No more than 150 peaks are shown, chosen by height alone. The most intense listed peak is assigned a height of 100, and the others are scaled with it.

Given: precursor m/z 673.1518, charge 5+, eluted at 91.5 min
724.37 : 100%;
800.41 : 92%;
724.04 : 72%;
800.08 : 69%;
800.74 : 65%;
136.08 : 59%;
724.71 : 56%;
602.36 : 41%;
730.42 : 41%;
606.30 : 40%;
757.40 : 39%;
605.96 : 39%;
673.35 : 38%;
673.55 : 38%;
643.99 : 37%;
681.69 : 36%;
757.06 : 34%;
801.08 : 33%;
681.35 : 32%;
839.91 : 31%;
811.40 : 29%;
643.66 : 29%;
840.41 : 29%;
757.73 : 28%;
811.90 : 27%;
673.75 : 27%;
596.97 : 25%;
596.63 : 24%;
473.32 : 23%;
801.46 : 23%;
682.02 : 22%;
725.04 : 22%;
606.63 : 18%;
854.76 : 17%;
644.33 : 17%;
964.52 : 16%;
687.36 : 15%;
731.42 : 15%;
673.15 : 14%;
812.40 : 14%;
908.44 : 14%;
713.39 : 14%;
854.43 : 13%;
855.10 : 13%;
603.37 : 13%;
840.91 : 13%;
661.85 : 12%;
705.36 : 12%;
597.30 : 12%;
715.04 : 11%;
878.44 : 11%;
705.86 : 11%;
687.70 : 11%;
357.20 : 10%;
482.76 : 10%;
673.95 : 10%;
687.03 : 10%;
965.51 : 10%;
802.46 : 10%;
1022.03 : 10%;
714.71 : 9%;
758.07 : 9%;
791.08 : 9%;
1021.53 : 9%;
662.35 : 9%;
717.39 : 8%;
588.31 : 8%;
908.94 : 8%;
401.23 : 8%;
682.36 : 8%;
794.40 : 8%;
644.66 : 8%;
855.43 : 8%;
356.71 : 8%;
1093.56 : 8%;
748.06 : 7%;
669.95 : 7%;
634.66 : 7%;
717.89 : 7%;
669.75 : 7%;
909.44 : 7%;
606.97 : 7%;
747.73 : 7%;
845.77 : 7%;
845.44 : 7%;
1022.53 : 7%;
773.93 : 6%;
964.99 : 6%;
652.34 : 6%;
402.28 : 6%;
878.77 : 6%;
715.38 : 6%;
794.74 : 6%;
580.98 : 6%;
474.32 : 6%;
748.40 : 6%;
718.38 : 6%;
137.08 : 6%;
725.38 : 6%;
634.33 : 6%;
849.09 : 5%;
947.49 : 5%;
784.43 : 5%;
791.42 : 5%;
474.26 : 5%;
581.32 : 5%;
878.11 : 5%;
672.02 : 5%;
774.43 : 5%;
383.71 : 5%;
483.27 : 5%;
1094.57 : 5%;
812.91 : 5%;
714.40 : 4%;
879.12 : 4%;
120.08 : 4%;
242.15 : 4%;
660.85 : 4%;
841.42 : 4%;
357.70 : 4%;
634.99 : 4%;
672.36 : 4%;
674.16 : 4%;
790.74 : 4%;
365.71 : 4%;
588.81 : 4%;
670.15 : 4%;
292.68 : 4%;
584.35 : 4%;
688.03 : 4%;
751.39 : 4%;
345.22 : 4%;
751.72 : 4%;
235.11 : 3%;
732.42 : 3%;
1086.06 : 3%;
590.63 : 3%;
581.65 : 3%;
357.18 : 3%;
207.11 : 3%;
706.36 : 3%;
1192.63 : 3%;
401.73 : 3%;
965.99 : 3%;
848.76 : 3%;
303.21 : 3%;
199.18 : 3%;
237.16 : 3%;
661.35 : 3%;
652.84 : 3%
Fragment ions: 303.21 y2 +RK, 402.28 y3 +V, 473.32 y4 +A, 237.16 y4++, 602.36 y5 +E, 730.42 y6 +Q, 365.71 y6++, 801.46 y7 +A, 401.23 y7++, 964.52 y8 +Y, 482.76 y8++, 1093.56 y9 +E, 1192.63 y10 +V, 660.85 y11++ +Q, 717.39 y12++ +L, 773.93 y13++ +L, 580.98 y15+++ +GH, 588.31 b10++, 661.85 b11++ +F, 705.36 b12++ +S, 811.40 b14++ +PD, 839.91 b15++ +G, 908.44 b16++ +H, 605.96 b16+++, 964.99 b17++ +L, 643.66 b17+++, 1021.53 b18++ +L, 681.35 b18+++, 724.04 b19+++ +Q, 757.06 b20+++ +V, 800.08 b21+++ +E, 854.43 b22+++ +Y, 878.11 b23+++ +A, 584.35 y5-H2O, 292.68 y5-H2O++, 713.39 y6-NH3, 356.71 y6-H2O++, 357.20 y6-NH3++, 784.43 y7-NH3, 947.49 y8-NH3, 652.34 y11-NH3++, 669.75 precursor-NH3^5, 673.15 precursor^5, 207.11 int FS-CO, 235.11 int FS, 242.15 int LQ, 357.18 int QVE, 120.08 Imm-F, 136.08 Imm-Y, 137.08 Imm-Y 13C, 357.70 y6-NH3++ 13C, 401.73 y7++ 13C, 474.32 y4 13C, 483.27 y8++ 13C, 581.32 y15+++ 13C, 581.65 y15+++ 13C2, 588.81 b10++ 13C, 603.37 y5 13C, 606.30 b16+++ 13C, 606.63 b16+++ 13C2, 606.97 b16+++ 13C3, 643.99 b17+++ 13C, 644.33 b17+++ 13C2, 644.66 b17+++ 13C3, 652.84 y11-NH3++ 13C, 661.35 y11++ 13C, 662.35 b11++ 13C, 669.95 precursor-NH3^5 13C, 670.15 precursor-NH3^5 13C2, 673.35 precursor^5 13C, 673.55 precursor^5 13C2, 673.75 precursor^5 13C3, 681.69 b18+++ 13C, 682.02 b18+++ 13C2, 682.36 b18+++ 13C3, 705.86 b12++ 13C, 706.36 b12++ 13C2, 714.40 y6-NH3 13C, 717.89 y12++ 13C, 724.37 b19+++ 13C, 724.71 b19+++ 13C2, 725.04 b19+++ 13C3, 731.42 y6 13C, 732.42 y6 13C2, 757.40 b20+++ 13C, 757.73 b20+++ 13C2, 758.07 b20+++ 13C3, 774.43 y13++ 13C, 800.41 b21+++ 13C, 800.74 b21+++ 13C2, 801.08 b21+++ 13C3, 802.46 y7 13C, 811.90 b14++ 13C, 812.40 b14++ 13C2, 812.91 b14++ 13C3, 840.41 b15++ 13C, 840.91 b15++ 13C2, 841.42 b15++ 13C3, 854.76 b22+++ 13C, 855.10 b22+++ 13C2, 855.43 b22+++ 13C3, 878.44 b23+++ 13C, 878.77 b23+++ 13C2, 908.94 b16++ 13C, 909.44 b16++ 13C2, 1022.03 b18++ 13C, 1022.53 b18++ 13C2, 1094.57 y9 13C
Candidate peptides:
#1 [Acetyl]-SARYDRAITVFSPDGHLLQVEYAQEAVRK | confident
Modified residues: acetylation on the N-terminus
Theoretical neutral mass: 3360.7215 Da
Intensity explained: 86%
Cleavages seen: 17 of 28
Protein match: Proteasome subunit alpha type (LOC113493235, A0A7E5VF40)
Protein positions: 2-30
Neutral mass: 3360.723 Da

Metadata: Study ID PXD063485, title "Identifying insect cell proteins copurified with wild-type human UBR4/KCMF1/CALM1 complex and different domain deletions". The sample was sourced from Trichoplusia ni. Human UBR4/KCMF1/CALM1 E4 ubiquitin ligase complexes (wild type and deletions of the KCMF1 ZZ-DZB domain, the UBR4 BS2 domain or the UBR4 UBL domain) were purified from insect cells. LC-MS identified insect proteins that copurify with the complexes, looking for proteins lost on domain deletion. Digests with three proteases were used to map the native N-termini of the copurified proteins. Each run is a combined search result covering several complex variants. Proteins were cut into peptides with trypsin. Mass spectrometer: Orbitrap Exploris 480. Fragmentation method: HCD.